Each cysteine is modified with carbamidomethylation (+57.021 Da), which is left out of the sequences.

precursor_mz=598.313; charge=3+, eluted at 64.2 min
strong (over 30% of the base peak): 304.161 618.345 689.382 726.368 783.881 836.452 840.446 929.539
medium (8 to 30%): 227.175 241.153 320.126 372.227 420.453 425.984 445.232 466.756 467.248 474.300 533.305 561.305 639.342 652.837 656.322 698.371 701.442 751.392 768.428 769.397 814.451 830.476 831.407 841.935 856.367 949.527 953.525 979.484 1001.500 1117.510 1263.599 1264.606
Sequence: LIDFGLSDFIRPDER - 0.90
Mods: none; Molecular formula: C81H125N21O25; Calculated monoisotopic mass: 1791.9155 Da; Bonds covered: 6 of 14; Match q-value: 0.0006; Measured neutral mass: 1791.917 Da; Stretches of unproven order: G5-D8, F9-R11, P12-D13, E14-R15
Fragment ions:
227.175	b2
304.161	y2
320.126	int DFG
466.756	y7 2+
639.342	b11 2+
652.837	y11 2+
726.368	y12 2+
783.881	y13 2+
831.407	y14-H2O 2+
1117.510	y9-NH3
Probably co-isolated: LPGISETAAIFAGVDVTK, 3+, precursor 597.00. Ions: y6 618.345, y7 689.382, b7 698.371, y8 836.452, b9 840.446, b10 953.525

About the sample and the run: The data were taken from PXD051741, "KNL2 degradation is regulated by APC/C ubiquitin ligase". The sample derives from Arabidopsis thaliana. The protein sample was treated with trypsin for digestion. The measurements were made on maXis.